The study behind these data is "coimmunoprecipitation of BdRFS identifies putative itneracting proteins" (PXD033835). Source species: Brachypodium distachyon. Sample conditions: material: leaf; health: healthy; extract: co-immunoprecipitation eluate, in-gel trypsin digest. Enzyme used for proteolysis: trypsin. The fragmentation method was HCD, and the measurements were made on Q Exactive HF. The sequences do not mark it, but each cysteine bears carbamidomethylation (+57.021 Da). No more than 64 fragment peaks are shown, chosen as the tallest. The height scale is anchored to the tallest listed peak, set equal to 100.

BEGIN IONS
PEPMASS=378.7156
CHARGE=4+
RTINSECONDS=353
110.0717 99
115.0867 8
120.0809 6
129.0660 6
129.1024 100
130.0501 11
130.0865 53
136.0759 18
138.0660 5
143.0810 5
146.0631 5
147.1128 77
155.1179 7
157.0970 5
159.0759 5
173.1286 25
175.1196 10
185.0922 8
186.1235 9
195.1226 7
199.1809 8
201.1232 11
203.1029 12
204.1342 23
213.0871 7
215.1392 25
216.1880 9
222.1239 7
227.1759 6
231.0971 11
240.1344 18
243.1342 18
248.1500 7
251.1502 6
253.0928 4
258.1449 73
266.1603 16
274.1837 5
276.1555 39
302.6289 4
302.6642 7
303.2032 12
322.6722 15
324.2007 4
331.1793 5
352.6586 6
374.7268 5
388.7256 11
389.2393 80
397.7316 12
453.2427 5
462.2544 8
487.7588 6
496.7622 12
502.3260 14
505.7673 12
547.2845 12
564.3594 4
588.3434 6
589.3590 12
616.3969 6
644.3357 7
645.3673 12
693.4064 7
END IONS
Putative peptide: HKGKLETESLLEK
Assignment confidence: high
Alternatives: -
Molecular formula: C66H114N18O22; Monoisotopic mass: 1510.8355 Da; Precursor error: -1.5 ppm; Explained intensity: 74%; Order taken from the database: H1-K2, G3-L5
Fragment assignments: imm(H) (110.0717), y(1)-H2O (129.1024), y(1)-NH3 (130.0865), y(1) (147.1128), internal SL-CO (173.1286), internal KG (186.1235), y(3) 2+ (195.1226), internal LL-CO (199.1809), internal SL (201.1232), internal ET-CO (203.1029), internal ET-H2O (213.0871), internal LE-CO (215.1392), internal LL (227.1759), internal ET (231.0971), internal LE (243.1342), b(2)-H2O (248.1500), y(2)-H2O (258.1449), b(2) (266.1603), y(2) (276.1555), b(7)-H2O 2+ (388.7256), y(3) (389.2393), b(7) 2+ (397.7316), b(8)-H2O 2+ (453.2427), b(8) 2+ (462.2544), b(9)-H2O 2+ (496.7622), y(4) (502.3260), b(9) 2+ (505.7673), b(5) (564.3594), y(5) (589.3590), b(6) (693.4064)